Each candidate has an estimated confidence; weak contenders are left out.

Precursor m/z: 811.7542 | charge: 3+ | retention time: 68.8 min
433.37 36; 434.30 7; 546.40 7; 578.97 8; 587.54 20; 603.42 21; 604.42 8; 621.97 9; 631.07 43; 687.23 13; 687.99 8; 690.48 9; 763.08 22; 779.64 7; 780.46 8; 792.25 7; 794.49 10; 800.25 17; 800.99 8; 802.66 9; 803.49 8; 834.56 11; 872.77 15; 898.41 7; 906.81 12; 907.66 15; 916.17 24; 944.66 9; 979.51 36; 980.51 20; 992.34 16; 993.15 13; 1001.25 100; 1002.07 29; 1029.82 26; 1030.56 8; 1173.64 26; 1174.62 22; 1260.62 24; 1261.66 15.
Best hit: DSEK(+229.16)ENQIPEEAGSSGLGK(+229.16) - 0.90
Modified residues: a TMT 6/10/11-plex tag on K4 and a TMT 6/10/11-plex tag on K19 | Elemental formula: C96[13C]8H171N25[15N]2O39 | Theoretical neutral mass: 2432.2437 Da | Backbone bonds with an ion: 8 of 18 | Protein: PCNA-associated factor (PCLAF, Q15004) | Location: 75-93 | Species: Homo sapiens | Observed mass: 2432.241 Da
Matched peaks: 1001.25 -> b17 2+; 631.07 -> y11 2+; 433.37 -> y2; 1029.82 -> b18 2+; 1173.64 -> b8; 1260.62 -> y11; 916.17 -> b15 2+; 1174.62 -> b8 13C; 603.42 -> y4; 587.54 -> b8 2+; 1261.66 -> y11 13C; 872.77 -> b14 2+ or y15 2+; 687.23 -> y12 2+; 834.56 -> y7; 621.97 -> y11-H2O 2+; 944.66 -> b16 2+; 690.48 -> y5; 604.42 -> y4 13C; 546.40 -> y3; 434.30 -> y2 13C

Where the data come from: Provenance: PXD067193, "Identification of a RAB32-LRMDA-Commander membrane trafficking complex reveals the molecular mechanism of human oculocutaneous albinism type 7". The sample material stems from Homo sapiens. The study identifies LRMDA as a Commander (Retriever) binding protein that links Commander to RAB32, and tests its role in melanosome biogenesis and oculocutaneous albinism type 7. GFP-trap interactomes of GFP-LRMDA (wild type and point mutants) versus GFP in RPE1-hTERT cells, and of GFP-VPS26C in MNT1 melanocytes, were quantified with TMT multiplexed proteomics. Recorded for this sample: material: GFP-trap pulldown from cultured cells; treatment: GFP-trap pull-down; method: TMT 10plex, high-pH fractionated, SPS-MS3, Proteome Discoverer result file. Enzyme: trypsin. Frag. method: CID. The fragment scans are low resolution (about ±0.5 m/z).